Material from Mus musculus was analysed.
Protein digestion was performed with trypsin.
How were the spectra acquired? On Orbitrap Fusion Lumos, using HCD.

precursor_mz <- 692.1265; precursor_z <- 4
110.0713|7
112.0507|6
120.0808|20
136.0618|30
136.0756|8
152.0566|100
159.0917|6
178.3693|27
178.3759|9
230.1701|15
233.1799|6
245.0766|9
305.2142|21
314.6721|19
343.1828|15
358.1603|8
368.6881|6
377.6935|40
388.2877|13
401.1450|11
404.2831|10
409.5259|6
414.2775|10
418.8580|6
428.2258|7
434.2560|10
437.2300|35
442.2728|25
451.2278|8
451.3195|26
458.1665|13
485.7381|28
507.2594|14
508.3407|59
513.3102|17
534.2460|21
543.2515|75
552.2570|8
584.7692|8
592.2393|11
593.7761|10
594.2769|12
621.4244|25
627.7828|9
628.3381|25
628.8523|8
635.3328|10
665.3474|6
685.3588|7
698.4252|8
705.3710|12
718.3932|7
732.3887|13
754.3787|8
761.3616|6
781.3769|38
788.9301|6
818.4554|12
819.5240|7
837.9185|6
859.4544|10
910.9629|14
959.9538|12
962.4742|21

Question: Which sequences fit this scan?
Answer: [TMTpro]-GPRT[Phospho]PS[Phospho]PPPPILEDIILGK[TMTpro]
Confidence: 0.99

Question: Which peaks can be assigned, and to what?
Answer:
mz,ion
451.32,y1
508.34,y2
621.42,y3
627.78,b8++
781.38,b11++
837.92,b12++
959.95,b14++
698.43,b4-H3PO4
962.47,b6-H3PO4
732.39,b11-H3PO4++
788.93,b12-H3PO4++
910.96,b14-H3PO4++
358.16,LED internal
665.35,PPILED internal
305.21,tag ion

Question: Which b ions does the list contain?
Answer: b8, b11, b12 and b14.

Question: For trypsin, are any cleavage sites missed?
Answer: It contains 1, located after R3.

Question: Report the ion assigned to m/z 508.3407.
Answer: The ion y2 accounts for m/z 508.3407: the last 2 residues (GK), charge 1+.

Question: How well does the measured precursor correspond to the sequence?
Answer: Calculated m/z 692.1279 implies an error of -2.1 ppm.